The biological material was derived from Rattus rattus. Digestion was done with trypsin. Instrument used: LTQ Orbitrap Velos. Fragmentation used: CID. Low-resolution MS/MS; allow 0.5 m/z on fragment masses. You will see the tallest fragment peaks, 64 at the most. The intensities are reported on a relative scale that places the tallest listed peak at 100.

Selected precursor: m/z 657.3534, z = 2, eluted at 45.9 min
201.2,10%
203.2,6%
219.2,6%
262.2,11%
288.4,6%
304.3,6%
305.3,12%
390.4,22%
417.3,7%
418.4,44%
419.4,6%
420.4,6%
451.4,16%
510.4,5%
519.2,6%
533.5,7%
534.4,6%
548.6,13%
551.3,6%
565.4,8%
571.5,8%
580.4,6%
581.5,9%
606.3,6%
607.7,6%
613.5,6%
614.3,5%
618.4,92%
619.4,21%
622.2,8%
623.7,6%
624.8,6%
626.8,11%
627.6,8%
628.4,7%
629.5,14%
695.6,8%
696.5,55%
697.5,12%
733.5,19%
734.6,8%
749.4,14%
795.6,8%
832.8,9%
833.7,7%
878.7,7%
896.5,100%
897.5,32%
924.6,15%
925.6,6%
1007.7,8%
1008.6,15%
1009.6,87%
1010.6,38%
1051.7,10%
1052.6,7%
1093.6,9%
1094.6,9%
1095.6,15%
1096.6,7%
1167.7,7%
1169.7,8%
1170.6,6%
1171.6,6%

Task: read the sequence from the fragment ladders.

Converting the precursor at m/z 657.3534 (2+) to neutral mass gives 1312.692 Da.

From the C-terminus, the y series, with water plus one proton (19.018) as its origin:
y2 262.2: +243.2 = possibly D + Q, or E + N, or G + W, or R + S (order not shown)
y 618.4: +356.2 = unidentified residues
y 733.5: +115.1 = D
y 896.5: +163.0 = Y
From the last y ion to the whole peptide (MH+): 417.2 = L/I with the terminal +304.21

b ions in order from the N-terminus, measured from a proton (1.007):
b1 418.4: +417.4 = L/I with the terminal +304.21
b2 581.5: +163.1 = Y
b3 696.5: +115.0 = D
b4 795.6: +99.1 = V
b5 924.6: +129.0 = E
b6 1052.6: +128.0 = Q
Interval from the last b ion to the full peptide (MH+ less H2O): 243.1 = possibly D + Q, or E + N, or G + W, or R + S (order not shown)

What the steps support is (+304.21)-LYDVEQ(243.2 Da); they leave the rest open. Leu and Ile weigh the same, so both are written L.

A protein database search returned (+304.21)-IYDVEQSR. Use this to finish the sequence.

243.2 Da is SR, whose residues add up to 243.133.
The peptide's calculated mass is 1312.693 Da.

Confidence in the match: confident, 99%
Assignments: 262.2: y2; 390.4: a1 or y3; 418.4: b1; 419.4: b1 iso1; 581.5: b2; 618.4: y5; 619.4: y5 iso1; 696.5: b3; 697.5: b3 iso1; 733.5: y6; 734.6: y6 iso1; 795.6: b4; 896.5: y7; 897.5: y7 iso1; 924.6: b5; 925.6: b5 iso1; 1052.6: b6